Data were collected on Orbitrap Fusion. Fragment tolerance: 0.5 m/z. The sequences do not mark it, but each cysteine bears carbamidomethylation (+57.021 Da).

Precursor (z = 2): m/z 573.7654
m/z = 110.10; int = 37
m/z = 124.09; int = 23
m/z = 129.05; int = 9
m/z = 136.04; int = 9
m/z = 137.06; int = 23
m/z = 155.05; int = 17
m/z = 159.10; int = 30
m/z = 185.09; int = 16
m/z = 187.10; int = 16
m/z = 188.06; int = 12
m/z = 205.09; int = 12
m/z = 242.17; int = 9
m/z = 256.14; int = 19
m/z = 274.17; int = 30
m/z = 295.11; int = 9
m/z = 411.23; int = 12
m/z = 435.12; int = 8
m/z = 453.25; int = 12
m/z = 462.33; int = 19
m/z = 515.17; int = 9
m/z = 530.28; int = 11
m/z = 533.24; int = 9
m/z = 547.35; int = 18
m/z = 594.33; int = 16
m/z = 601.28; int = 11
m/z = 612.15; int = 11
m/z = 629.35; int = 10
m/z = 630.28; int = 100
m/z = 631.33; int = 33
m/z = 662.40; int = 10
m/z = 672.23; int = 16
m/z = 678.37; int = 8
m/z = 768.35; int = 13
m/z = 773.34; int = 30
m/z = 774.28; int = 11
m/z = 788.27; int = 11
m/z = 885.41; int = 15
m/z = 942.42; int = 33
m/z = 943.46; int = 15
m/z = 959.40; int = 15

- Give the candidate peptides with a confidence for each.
  #1 GM[Oxidation]GPGTPAGYGR[Label:13C(6)15N(4)], probability 99%

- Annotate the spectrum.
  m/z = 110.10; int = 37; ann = ?
m/z = 124.09; int = 23; ann = ?
m/z = 129.05; int = 9; ann = ?
m/z = 136.04; int = 9; ann = Imm-Y
m/z = 137.06; int = 23; ann = ?
m/z = 155.05; int = 17; ann = ?
m/z = 159.10; int = 30; ann = ?
m/z = 185.09; int = 16; ann = y1
m/z = 187.10; int = 16; ann = b2-18
m/z = 188.06; int = 12; ann = ?
m/z = 205.09; int = 12; ann = b2
m/z = 242.17; int = 9; ann = y2
m/z = 256.14; int = 19; ann = ?
m/z = 274.17; int = 30; ann = ?
m/z = 295.11; int = 9; ann = ?
m/z = 411.23; int = 12; ann = ?
m/z = 435.12; int = 8; ann = ?
m/z = 453.25; int = 12; ann = ?
m/z = 462.33; int = 19; ann = y4
m/z = 515.17; int = 9; ann = y5-18
m/z = 530.28; int = 11; ann = ?
m/z = 533.24; int = 9; ann = y5
m/z = 547.35; int = 18; ann = ?
m/z = 594.33; int = 16; ann = ?
m/z = 601.28; int = 11; ann = ?
m/z = 612.15; int = 11; ann = ?
m/z = 629.35; int = 10; ann = ?
m/z = 630.28; int = 100; ann = y6
m/z = 631.33; int = 33; ann = y6 isotope
m/z = 662.40; int = 10; ann = ?
m/z = 672.23; int = 16; ann = ?
m/z = 678.37; int = 8; ann = ?
m/z = 768.35; int = 13; ann = ?
m/z = 773.34; int = 30; ann = ?
m/z = 774.28; int = 11; ann = ?
m/z = 788.27; int = 11; ann = y8
m/z = 885.41; int = 15; ann = y9
m/z = 942.42; int = 33; ann = y10
m/z = 943.46; int = 15; ann = y10 isotope
m/z = 959.40; int = 15; ann = ?

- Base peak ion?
  The signal at m/z 630.28 is annotated y6: the last 6 residues (PAGYGR), charge 1+.

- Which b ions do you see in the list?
  b2.

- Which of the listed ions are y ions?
  y1, y2, y4, y5, y6, y8, y9 and y10.

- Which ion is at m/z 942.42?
  That peak, m/z 942.42, is y10: the last 10 residues (GPGTPAGYGR), charge 1+.